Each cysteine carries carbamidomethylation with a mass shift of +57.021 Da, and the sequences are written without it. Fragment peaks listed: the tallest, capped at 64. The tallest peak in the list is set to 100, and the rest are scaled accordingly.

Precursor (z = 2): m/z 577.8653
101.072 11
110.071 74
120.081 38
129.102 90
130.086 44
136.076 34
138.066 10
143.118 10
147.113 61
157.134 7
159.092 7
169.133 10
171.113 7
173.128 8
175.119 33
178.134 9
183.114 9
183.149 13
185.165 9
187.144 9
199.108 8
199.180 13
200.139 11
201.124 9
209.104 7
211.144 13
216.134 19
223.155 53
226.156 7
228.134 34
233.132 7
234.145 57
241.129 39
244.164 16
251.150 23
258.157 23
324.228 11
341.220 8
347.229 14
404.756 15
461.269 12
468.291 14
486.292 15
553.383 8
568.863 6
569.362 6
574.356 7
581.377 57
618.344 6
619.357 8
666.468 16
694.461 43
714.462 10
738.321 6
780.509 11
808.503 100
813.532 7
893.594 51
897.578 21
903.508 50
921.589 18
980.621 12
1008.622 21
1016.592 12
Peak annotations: 129.102 (y1-H2O); 130.086 (y1-NH3); 147.113 (y1); 173.128 (internal-LS-CO); 183.114 (internal-LS-H2O); 183.149 (internal-PL-CO); 200.139 (internal-IN-CO); 201.124 (internal-LS); 211.144 (internal-PL); 216.134 (y2-H2O); 228.134 (internal-IN); 234.145 (y2); 241.129 (b2-NH3); 258.157 (b2); 324.228 (internal-PLL); 341.220 (internal-LIN); 347.229 (y3); 404.756 (b7++); 461.269 (y4); 468.291 (b4); 553.383 (a5); 568.863 (precursor-H2O++); 569.362 (precursor-H2O++ iso1); 574.356 (y5); 581.377 (b5); 666.468 (a6); 694.461 (b6); 780.509 (a7); 808.503 (b7); 893.594 (a8); 897.578 (y8); 921.589 (b8); 980.621 (a9); 1008.622 (b9)
Interpretation: TRPLLINLSK
Confidence: very strong
Molecular formula: C52H95N15O14; Theoretical neutral mass: 1153.7183 Da; Precursor mass error: -1.9 ppm; Bonds covered: 7 of 9; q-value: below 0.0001; Protein's organism: Homo sapiens

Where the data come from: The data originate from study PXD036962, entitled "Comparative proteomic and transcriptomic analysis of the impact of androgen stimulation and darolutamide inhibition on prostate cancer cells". Species sampled: Homo sapiens. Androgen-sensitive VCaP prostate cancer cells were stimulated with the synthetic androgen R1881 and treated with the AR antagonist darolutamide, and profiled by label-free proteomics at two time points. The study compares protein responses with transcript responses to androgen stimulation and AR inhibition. Conditions of this sample: strain: VCaP; material: prostate cancer cell line. Digestion: trypsin. Measured on Q Exactive Plus (HCD).